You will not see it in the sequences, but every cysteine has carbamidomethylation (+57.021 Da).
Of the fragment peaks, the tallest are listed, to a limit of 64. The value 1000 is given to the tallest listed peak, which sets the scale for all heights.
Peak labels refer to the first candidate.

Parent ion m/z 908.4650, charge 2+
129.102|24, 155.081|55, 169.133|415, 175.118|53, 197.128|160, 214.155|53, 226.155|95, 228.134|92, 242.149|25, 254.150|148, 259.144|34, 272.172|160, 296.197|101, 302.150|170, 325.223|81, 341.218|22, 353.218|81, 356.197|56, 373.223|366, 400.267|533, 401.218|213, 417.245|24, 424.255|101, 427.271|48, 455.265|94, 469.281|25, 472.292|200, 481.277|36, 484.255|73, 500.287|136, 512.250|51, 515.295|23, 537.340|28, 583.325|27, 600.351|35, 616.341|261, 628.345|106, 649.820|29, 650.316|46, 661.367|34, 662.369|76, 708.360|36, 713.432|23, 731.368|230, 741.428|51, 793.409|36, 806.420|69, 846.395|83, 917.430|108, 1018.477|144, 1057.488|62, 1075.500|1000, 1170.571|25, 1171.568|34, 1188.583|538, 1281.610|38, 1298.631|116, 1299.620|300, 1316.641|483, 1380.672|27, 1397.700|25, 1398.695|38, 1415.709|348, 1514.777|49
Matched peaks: y1 +R = 175.118; y2 +P = 272.172; y3 +K = 400.267; y4 +D = 515.295; y5 +T = 616.341; y6 +D = 731.368; y7 +D = 846.395; y8 +A = 917.430; y9 +T = 1018.477; y10 +G = 1075.500; y11 +I = 1188.583; y12 +Q = 1316.641; y13 +V = 1415.709; y13 2+ = 708.360; y14 +V = 1514.777; y15 2+ +P = 806.420; b3 +FGP = 302.150; b4 +V = 401.218; b5 +V = 500.287; b6 +Q = 628.345; b7 +I = 741.428; y10-H2O = 1057.488; y11-H2O = 1170.571; y11-NH3 = 1171.568; y12-H2O = 1298.631; y12-NH3 = 1299.620; y12-H2O 2+ = 649.820; y12-NH3 2+ = 650.316; y13-H2O = 1397.700; y13-NH3 = 1398.695; a4 = 373.223; a5 = 472.292; a6 = 600.351; a7 = 713.432; internal GP = 155.081; internal PV-CO = 169.133; internal PV = 197.128; internal QI-CO = 214.155; internal KP = 226.155; internal VQ = 228.134; internal QI = 242.149; internal GPV = 254.150; internal PVV = 296.197; internal VQI = 341.218; internal GPVV = 353.218; internal PVVQ = 424.255; internal PVVQI = 537.340
What it could be:
1) FGPVVQIGTADDTDKPR, 0.99
Modifications: none; Chemical formula: C79H126N22O27; Share of listed intensity explained: 90%; Precursor neutral mass: 1814.915 Da; Order not fixed by the main ion series: F1-G2

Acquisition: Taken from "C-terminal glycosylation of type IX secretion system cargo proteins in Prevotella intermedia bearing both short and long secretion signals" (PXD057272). The sample comes from Prevotella intermedia ATCC 25611 = DSM 20706. Sample conditions: strain: ATCC 25611; medium: brain-heart infusion and tryptic soy broth with hemin, vitamin K and cysteine; time: 24 h growth. Enzyme: trypsin. For these measurements the instrument was Orbitrap Fusion Lumos.